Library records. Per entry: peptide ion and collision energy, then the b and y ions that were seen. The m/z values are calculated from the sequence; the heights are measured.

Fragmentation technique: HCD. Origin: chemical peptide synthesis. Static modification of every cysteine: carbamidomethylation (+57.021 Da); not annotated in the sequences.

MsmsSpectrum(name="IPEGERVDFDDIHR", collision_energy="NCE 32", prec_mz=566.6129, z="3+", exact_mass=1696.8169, peaks=[(175.119, 17, "y1"), (211.144, 5, "b2"), (213.135, 1, "y3^2"), (270.648, 1, "y4^2"), (312.178, 2, "y2"), (397.208, 2, "b4"), (401.696, 2, "y6^2"), (425.262, 14, "y3"), (522.261, 1, "b9^2"), (540.289, 9, "y4"), (586.794, 3, "y9^2"), (651.315, 2, "y10^2"), (655.316, 2, "y5"), (679.826, 54, "y11^2"), (744.347, 74, "y12^2"), (792.874, 100, "y13^2"), (802.384, 8, "y6"), (917.411, 1, "y7"), (1016.480, 2, "y8"), (1273.570, 2, "b11")])

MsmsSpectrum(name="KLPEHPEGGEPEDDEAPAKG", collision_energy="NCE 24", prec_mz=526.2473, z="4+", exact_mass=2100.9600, peaks=[(186.616, 6, "y4^2"), (204.134, 5, "y2"), (222.134, 3, "y5^2"), (242.186, 3, "b2"), (275.171, 2, "y3"), (286.656, 1, "y6^2"), (344.169, 4, "y7^2"), (358.845, 1, "b10^3"), (372.224, 45, "y4"), (391.196, 1, "b11^3"), (401.682, 5, "y8^2"), (416.222, 1, "b7^2"), (434.210, 5, "b12^3"), (443.261, 28, "y5"), (444.732, 1, "b8^2"), (468.282, 1, "b4"), (472.553, 4, "b13^3"), (473.243, 3, "b9^2"), (510.895, 4, "b14^3"), (514.730, 5, "y10^2"), (537.764, 100, "b10^2"), (553.909, 3, "b15^3"), (572.304, 11, "y6"), (577.588, 1, "b16^3"), (586.291, 13, "b11^2"), (605.341, 3, "b5"), (650.812, 28, "b12^2"), (687.331, 9, "y7"), (708.326, 14, "b13^2"), (765.839, 19, "b14^2"), (802.358, 16, "y8"), (830.360, 9, "b15^2"), (865.879, 2, "b16^2"), (931.400, 1, "y9"), (945.479, 1, "b9"), (1074.521, 2, "b10")])

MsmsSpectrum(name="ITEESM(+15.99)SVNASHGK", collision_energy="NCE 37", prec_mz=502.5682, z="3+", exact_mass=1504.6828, peaks=[(147.113, 3, "y1"), (204.134, 31, "y2"), (215.139, 22, "b2"), (341.193, 54, "y3"), (428.225, 43, "y4"), (473.224, 4, "b4"), (473.724, 4, "y9^2"), (499.262, 37, "y5"), (517.240, 4, "y10^2"), (560.256, 5, "b5"), (581.761, 3, "y11^2"), (613.305, 100, "y6"), (696.807, 3, "y13^2"), (707.292, 3, "b6"), (712.374, 23, "y7"), (794.324, 2, "b7"), (799.406, 49, "y8"), (946.441, 5, "y9"), (1033.473, 18, "y10"), (1162.516, 5, "y11")])

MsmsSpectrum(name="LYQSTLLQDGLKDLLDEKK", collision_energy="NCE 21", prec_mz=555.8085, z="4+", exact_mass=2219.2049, peaks=[(138.108, 2, "y2^2"), (147.113, 2, "y1"), (202.629, 2, "y3^2"), (260.142, 1, "y4^2"), (275.208, 2, "y2"), (277.155, 38, "b2"), (373.226, 5, "y6^2"), (386.896, 3, "y10^3"), (404.250, 2, "y3"), (405.213, 10, "b3"), (467.924, 10, "y12^3"), (505.619, 12, "y13^3"), (519.277, 8, "y4"), (543.314, 9, "y14^3"), (576.996, 5, "y15^3"), (579.840, 11, "y10^2"), (593.293, 5, "b5"), (606.007, 28, "y16^3"), (637.354, 38, "y11^2"), (648.693, 100, "y17^3"), (701.383, 42, "y12^2"), (703.048, 26, "y18^3"), (706.377, 16, "b6"), (738.391, 8, "b13^2"), (757.925, 29, "y13^2"), (794.933, 2, "b14^2"), (814.467, 9, "y14^2"), (819.461, 3, "b7"), (860.472, 1, "y7"), (864.991, 3, "y15^2"), (908.507, 8, "y16^2"), (908.988, 8, "b16^2")])

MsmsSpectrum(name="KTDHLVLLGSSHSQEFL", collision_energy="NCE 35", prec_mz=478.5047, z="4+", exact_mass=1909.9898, peaks=[(132.102, 100, "y1"), (199.111, 4, "b5^3"), (230.150, 2, "b2"), (241.622, 2, "b4^2"), (279.170, 17, "y2"), (298.164, 17, "b5^2"), (345.177, 4, "b3"), (347.698, 35, "b6^2"), (404.240, 45, "b7^2"), (460.782, 13, "b8^2"), (482.236, 32, "b4"), (489.293, 4, "b9^2"), (595.320, 41, "b5"), (623.304, 3, "y5"), (644.854, 4, "b12^2"), (688.370, 13, "b13^2"), (694.388, 33, "b6"), (752.399, 12, "b14^2"), (807.472, 30, "b7"), (816.921, 15, "b15^2"), (920.556, 3, "b8"), (1151.642, 3, "b11")])

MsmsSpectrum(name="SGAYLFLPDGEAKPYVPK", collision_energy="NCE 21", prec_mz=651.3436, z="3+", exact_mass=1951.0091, peaks=[(145.061, 4, "b2"), (216.098, 12, "b3"), (244.166, 3, "y2"), (379.161, 14, "b4"), (492.245, 16, "b5"), (494.777, 1, "y9^2"), (552.290, 1, "y10^2"), (600.817, 30, "y11^2"), (639.314, 5, "b6"), (657.359, 30, "y12^2"), (730.893, 100, "y13^2"), (752.398, 3, "b7"), (787.435, 58, "y14^2"), (868.967, 25, "y15^2"), (904.485, 4, "y16^2"), (932.996, 1, "y17^2"), (988.546, 1, "y9"), (1200.626, 2, "y11")])

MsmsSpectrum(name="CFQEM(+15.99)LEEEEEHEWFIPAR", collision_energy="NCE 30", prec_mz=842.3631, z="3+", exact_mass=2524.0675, peaks=[(175.119, 24, "y1"), (308.106, 55, "b2"), (343.209, 100, "y3"), (436.165, 49, "b3"), (456.293, 28, "y4"), (528.275, 17, "y8^2"), (565.208, 14, "b4"), (592.796, 6, "y9^2"), (603.361, 25, "y5"), (657.317, 13, "y10^2"), (721.839, 18, "y11^2"), (786.360, 36, "y12^2"), (789.441, 49, "y6"), (850.881, 36, "y13^2"), (907.423, 51, "y14^2"), (918.483, 40, "y7"), (980.941, 35, "y15^2"), (1045.462, 46, "y16^2"), (1055.542, 23, "y8"), (1109.491, 38, "y17^2"), (1184.585, 11, "y9"), (1313.627, 4, "y10"), (1442.670, 5, "y11")])

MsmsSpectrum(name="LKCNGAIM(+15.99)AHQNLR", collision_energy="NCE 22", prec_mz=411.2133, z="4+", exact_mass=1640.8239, peaks=[(175.119, 3, "y1"), (242.186, 2, "b2"), (258.634, 2, "b4^2"), (287.144, 2, "b5^2"), (322.663, 5, "b6^2"), (333.512, 17, "y8^3"), (334.185, 7, "y5^2"), (357.191, 5, "y9^3"), (369.704, 11, "y6^2"), (371.516, 1, "b10^3"), (376.198, 3, "y10^3"), (402.246, 1, "y3"), (443.222, 64, "y7^2"), (467.556, 9, "y12^3"), (499.764, 100, "y8^2"), (510.254, 74, "y13^3"), (516.260, 1, "b4"), (530.305, 8, "y4"), (535.282, 18, "y9^2"), (563.793, 12, "y10^2"), (573.281, 4, "b5"), (620.814, 2, "y11^2"), (644.318, 9, "b6"), (667.363, 5, "y5"), (700.830, 3, "y12^2"), (738.401, 6, "y6")])

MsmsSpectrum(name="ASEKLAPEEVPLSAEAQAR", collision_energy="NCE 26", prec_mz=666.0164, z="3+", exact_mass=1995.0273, peaks=[(159.076, 1, "b2"), (175.119, 1, "y1"), (246.156, 1, "y2"), (374.215, 1, "y3"), (413.719, 1, "b8^2"), (445.252, 6, "y4"), (471.754, 100, "y9^2"), (478.240, 15, "b9^2"), (521.288, 6, "y10^2"), (527.774, 6, "b10^2"), (529.298, 1, "b5"), (574.294, 10, "y5"), (576.301, 4, "b11^2"), (600.335, 16, "b6"), (632.843, 1, "b12^2"), (645.331, 12, "y6"), (698.857, 2, "y13^2"), (732.363, 37, "y7"), (845.448, 12, "y8"), (942.500, 73, "y9"), (955.473, 43, "b9"), (1054.542, 50, "b10")])

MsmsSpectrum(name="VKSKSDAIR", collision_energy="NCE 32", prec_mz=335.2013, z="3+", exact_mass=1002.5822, peaks=[(175.119, 100, "y1"), (288.203, 21, "y2"), (359.240, 33, "y3"), (474.267, 13, "y4"), (561.299, 50, "y5"), (689.394, 11, "y6"), (776.426, 28, "y7")])

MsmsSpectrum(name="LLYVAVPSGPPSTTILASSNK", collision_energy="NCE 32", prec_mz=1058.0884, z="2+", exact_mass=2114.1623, peaks=[(147.113, 1, "y1"), (227.175, 23, "b2"), (261.156, 3, "y2"), (348.188, 6, "y3"), (390.239, 33, "b3"), (435.220, 6, "y4"), (489.307, 16, "b4"), (506.257, 8, "y5"), (560.344, 42, "b5"), (608.333, 5, "y12^2"), (619.341, 13, "y6"), (636.843, 1, "y13^2"), (659.413, 10, "b6"), (728.886, 9, "y15^2"), (732.425, 4, "y7"), (778.420, 1, "y16^2"), (833.473, 7, "y8"), (934.520, 6, "y9"), (1021.552, 2, "y10"), (1118.605, 7, "y11"), (1215.658, 17, "y12"), (1272.679, 13, "y13"), (1359.711, 6, "y14"), (1456.764, 100, "y15"), (1555.833, 5, "y16"), (1626.870, 4, "y17")])

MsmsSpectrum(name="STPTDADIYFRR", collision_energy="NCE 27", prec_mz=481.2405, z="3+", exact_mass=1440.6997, peaks=[(175.119, 2, "y1"), (189.087, 11, "b2"), (321.180, 1, "y4^2"), (331.220, 1, "y2"), (377.722, 12, "y5^2"), (435.235, 1, "y6^2"), (470.754, 10, "y7^2"), (478.288, 1, "y3"), (502.214, 1, "b5"), (528.267, 14, "y8^2"), (578.791, 29, "y9^2"), (627.317, 100, "y10^2"), (641.352, 1, "y4"), (677.841, 1, "y11^2"), (754.436, 2, "y5"), (869.463, 1, "y6"), (1055.527, 1, "y8"), (1156.575, 1, "y9")])

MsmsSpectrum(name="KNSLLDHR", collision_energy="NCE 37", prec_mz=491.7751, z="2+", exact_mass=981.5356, peaks=[(175.119, 32, "y1"), (243.145, 6, "b2"), (312.178, 100, "y2"), (427.205, 8, "y3"), (540.289, 8, "y4"), (740.405, 28, "y6"), (854.448, 19, "y7")])

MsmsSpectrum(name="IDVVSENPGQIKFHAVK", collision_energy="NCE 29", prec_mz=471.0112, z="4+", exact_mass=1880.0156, peaks=[(147.113, 9, "y1"), (159.113, 3, "y3^2"), (201.120, 13, "y5^3"), (229.118, 27, "b2"), (246.181, 7, "y2"), (317.218, 6, "y3"), (328.187, 25, "b3"), (365.224, 1, "y6^2"), (375.557, 29, "y10^3"), (413.572, 1, "y11^3"), (421.766, 2, "y7^2"), (427.255, 7, "b4"), (454.277, 7, "y4"), (485.597, 1, "y13^3"), (485.795, 2, "y8^2"), (514.306, 17, "y9^2"), (518.619, 1, "y14^3"), (562.832, 100, "y10^2"), (601.346, 9, "y5"), (619.854, 28, "y11^2"), (640.846, 1, "b12^2"), (643.330, 3, "b6"), (684.375, 9, "y12^2"), (727.891, 50, "y13^2"), (729.441, 11, "y6"), (757.373, 1, "b7"), (777.425, 16, "y14^2"), (842.525, 6, "y7"), (970.583, 1, "y8"), (1027.605, 4, "y9"), (1124.657, 7, "y10")])